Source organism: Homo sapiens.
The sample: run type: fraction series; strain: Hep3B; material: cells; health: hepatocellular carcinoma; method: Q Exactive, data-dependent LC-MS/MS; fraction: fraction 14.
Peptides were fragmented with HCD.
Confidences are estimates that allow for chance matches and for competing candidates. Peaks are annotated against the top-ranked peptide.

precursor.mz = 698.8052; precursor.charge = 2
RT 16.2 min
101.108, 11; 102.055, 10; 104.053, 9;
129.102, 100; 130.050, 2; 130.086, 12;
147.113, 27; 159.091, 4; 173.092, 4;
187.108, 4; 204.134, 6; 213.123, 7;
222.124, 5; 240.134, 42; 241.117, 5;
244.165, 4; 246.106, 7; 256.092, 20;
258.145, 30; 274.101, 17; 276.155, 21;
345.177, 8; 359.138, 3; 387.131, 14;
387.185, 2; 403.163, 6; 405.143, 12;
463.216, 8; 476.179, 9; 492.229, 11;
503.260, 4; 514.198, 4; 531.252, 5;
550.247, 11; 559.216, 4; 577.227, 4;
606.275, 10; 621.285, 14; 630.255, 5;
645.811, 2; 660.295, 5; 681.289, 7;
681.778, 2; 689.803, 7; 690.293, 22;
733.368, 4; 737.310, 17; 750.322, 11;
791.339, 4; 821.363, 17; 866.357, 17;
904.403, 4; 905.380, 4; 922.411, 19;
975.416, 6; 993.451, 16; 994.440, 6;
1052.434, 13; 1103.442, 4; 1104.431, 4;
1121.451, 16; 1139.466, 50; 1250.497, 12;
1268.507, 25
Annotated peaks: y1-H2O 129.102; y9 1139.466; b2-H2O 240.134; b2 258.145; y1 147.113; y10 1268.507; parent-NH3++ 690.293; y2 276.155; y7 866.357; y6 737.310; b9 1121.451; y8 1052.434; y1-NH3 130.086; b10 1250.497; y4 492.229; a1 101.108; imm E 102.055; y5 606.275; imm M 104.053; b3 345.177; parent-H2O++ 689.803; int ESW 403.163; b5 660.295; b4 531.252; b2-NH3 241.117; b7 905.380; b6 791.339; imm W 159.091; a4 503.260; b9-NH3 1104.431; b9-H2O 1103.442; y3-H2O 387.185
Putative IDs: {"KESWEMNSEEK": "99%"}
Mods: none | Molecular formula: C58H89N15O23S | Calculated monoisotopic mass: 1395.5976 Da | Share of listed intensity explained: 67% | Bond coverage: 9 of 10 | From protein: Peptidyl-prolyl cis-trans isomerase FKBP4 (FKBP4, Q02790)